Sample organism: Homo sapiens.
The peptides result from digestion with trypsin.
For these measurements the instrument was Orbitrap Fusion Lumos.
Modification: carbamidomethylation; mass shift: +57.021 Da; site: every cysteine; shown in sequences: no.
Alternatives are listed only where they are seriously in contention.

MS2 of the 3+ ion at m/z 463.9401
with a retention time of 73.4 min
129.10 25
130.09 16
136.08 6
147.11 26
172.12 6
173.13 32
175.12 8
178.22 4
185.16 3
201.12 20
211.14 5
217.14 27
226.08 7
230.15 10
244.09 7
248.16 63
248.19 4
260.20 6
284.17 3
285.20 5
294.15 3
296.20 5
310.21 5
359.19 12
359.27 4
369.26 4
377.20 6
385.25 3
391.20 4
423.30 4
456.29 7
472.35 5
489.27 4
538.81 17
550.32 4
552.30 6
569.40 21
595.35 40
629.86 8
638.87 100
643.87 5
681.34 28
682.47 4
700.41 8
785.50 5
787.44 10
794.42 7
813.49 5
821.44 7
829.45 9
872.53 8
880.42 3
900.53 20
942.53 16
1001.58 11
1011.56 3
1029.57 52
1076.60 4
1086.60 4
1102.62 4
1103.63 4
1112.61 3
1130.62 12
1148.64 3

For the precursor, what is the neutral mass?
1388.798 Da, calculated as (m/z − 1.00728) × 3.

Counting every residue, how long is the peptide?
It has 12 residues.

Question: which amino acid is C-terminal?
Lysine (K).

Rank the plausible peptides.
#1 ISIVRPFSIETK [very strong, 99%]

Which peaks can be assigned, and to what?
mz,ion
147.11,y1 +K
248.16,y2 +T
377.20,y3 +E
821.44,y7
489.27,y8(2+) +R
1076.60,y9 +V
538.81,y9(2+)
595.35,y10(2+) +I
638.87,y11(2+) +S
201.12,b2 +IS
813.49,b7
900.53,b8 +S
129.10,y1-H2O
130.09,y1-NH3
230.15,y2-H2O
359.19,y3-H2O
629.86,y11-H2O(2+)
296.20,b3-H2O
173.13,a2
785.50,a7
872.53,a8
369.26,int(IVR)
456.29,int(SIVR)

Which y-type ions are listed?
y1, y2, y3, y7, y8, y9, y10 and y11.

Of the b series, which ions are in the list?
b2, b7 and b8.

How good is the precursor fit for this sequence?
-3.1 ppm, based on a calculated m/z of 463.9415.